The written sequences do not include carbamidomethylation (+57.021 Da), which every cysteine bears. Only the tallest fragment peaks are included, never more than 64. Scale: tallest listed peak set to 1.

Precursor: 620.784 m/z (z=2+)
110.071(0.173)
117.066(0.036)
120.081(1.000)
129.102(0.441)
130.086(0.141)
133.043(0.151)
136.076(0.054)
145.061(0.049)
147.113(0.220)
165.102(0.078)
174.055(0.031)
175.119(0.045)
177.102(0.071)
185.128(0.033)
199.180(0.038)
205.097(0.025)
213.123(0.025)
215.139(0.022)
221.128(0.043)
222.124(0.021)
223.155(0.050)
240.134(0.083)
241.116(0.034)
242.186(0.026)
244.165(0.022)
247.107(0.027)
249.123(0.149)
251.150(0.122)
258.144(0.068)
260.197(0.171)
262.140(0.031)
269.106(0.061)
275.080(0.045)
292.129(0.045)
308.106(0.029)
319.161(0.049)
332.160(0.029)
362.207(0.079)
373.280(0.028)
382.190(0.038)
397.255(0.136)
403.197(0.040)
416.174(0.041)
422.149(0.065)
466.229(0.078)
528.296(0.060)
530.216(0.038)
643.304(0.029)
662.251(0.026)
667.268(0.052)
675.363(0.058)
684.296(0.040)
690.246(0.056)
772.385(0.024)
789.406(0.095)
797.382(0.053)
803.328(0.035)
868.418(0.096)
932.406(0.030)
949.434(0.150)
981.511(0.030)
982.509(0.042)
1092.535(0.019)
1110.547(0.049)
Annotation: y1 +K 147.113, y2 +L 260.197, y3 +H 397.255, y4 +M 528.296, y5 +F 675.363, y6 +N 789.406, y7 +C 949.434, b2 +SG 145.061, b3 +F 292.129, y1-H2O 129.102, y1-NH3 130.086, y2-H2O 242.186, y6-NH3 772.385, y7-NH3 932.406, a2 117.066, int. GF-CO 177.102, int. GF 205.097, int. HL-CO 223.155, int. HL 251.150, int. MH 269.106, int. CN 275.080, int. FC 308.106, int. MHL 382.190, int. FMH 416.174, int. FCN 422.149, int. NFMH 530.216, immonium H 110.071, immonium F 120.081, immonium C(cam) 133.043
Peptide call: SGFCNFMHLK - 99%
Modifications: only the fixed ones
Theoretical neutral mass: 1239.5529 Da
Share of listed intensity explained: 69%
Bonds covered: 8 of 9
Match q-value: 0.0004
Measured neutral mass: 1239.553 Da
Residues whose order the peaks leave open: S1-G2

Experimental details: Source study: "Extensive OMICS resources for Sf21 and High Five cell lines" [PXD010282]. Species listed for the study: Spodoptera frugiperda and Trichoplusia ni. The sample: strain: Sf21; material: cells; extract: tryptic peptides, high pH reversed-phase prefractionated; method: MaxQuant Andromeda peak list, HCD FTMS. Digestion enzyme: trypsin. Fragments with a clear isotope pattern were recalculated as singly charged ions.